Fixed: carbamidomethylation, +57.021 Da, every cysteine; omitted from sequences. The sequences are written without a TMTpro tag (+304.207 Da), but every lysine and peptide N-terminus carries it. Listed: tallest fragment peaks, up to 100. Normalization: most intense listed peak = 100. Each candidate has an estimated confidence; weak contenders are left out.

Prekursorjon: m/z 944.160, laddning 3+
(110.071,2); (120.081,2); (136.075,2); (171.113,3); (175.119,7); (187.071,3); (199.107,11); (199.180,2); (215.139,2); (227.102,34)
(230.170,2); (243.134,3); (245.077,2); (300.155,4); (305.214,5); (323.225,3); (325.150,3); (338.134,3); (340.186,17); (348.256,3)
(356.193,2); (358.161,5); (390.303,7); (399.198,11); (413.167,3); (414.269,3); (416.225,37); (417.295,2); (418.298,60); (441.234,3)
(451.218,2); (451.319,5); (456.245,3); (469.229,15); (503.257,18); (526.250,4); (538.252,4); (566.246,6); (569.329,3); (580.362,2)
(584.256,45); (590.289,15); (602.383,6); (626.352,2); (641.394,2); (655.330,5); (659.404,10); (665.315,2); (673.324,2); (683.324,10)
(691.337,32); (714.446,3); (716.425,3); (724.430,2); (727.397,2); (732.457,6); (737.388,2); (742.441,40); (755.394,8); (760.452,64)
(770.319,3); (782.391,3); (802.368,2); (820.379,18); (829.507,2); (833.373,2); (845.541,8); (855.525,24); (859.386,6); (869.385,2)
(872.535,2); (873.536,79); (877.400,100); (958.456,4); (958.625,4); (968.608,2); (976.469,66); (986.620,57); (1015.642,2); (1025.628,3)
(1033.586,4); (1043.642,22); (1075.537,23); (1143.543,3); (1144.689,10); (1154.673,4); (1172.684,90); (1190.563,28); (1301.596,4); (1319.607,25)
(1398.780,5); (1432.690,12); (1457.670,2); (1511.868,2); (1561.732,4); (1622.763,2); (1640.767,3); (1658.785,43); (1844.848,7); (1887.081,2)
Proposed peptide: LPSGTLIGEPELEDVVGETSSPGSR
Chance of being right: 99%
Modified residues: only the fixed ones; Molecular formula: C115[13C]7H201N29[15N]2O45; Monoisotopic mass: 2829.4568 Da; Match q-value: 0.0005; From protein: Rab11 family-interacting protein 5 (Rab11fip5, A0A0G2K1W1); Position in protein: 949-973; Taxon: Rattus norvegicus; Stretches of unproven order: P2-S3, P22-S24
Fragment assignments: 171.113: internal IG, 175.119: y1, 187.071: internal GE, 199.107: internal EP-CO, 215.139: internal TL, 227.102: internal EP, 243.134: internal EL, 245.077: internal ED, 300.155: internal IGE, 305.214: tag ion, 340.186: internal PEL, 358.161: internal LED, 390.303: a1, 399.198: y4-NH3, 413.167: internal GEPE, 416.225: y4, 418.298: b1, 456.245: internal PSGTL, 469.229: internal EPEL, 503.257: y5, 569.329: internal PSGTLI, 584.256: internal PELED, 590.289: y6, 602.383: b3, 641.394: b4-H2O, 659.404: b4, 673.324: y7-H2O, 683.324: internal PELEDV, 691.337: y7, 732.457: a5, 742.441: b5-H2O, 760.452: b5, 802.368: y8-H2O, 820.379: y8, 845.541: a6, 855.525: b6-H2O, 859.386: y9-H2O, 873.536: b6, 877.400: y9, 958.456: y10-H2O, 958.625: a7, 968.608: b7-H2O, 976.469: y10, 986.620: b7, 1015.642: a8, 1025.628: b8-H2O, 1043.642: b8, 1075.537: y11, 1144.689: a9, 1154.673: b9-H2O, 1172.684: b9, 1190.563: y12, 1301.596: y13-H2O, 1319.607: y13, 1398.780: b11, 1432.690: y14, 1511.868: b12, 1561.732: y15, 1640.767: y16-H2O, 1658.785: y16, 1844.848: y18

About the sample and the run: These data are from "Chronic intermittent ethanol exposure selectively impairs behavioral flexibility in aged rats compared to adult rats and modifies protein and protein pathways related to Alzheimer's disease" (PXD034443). Species: Rattus norvegicus. Conditions of this sample: material: hippocampus; time: aged (70 weeks old at start); tmt mix: ethanol gavage and water gavage rats; fraction: 19. The digestion used trypsin. MS used: Q Exactive HF.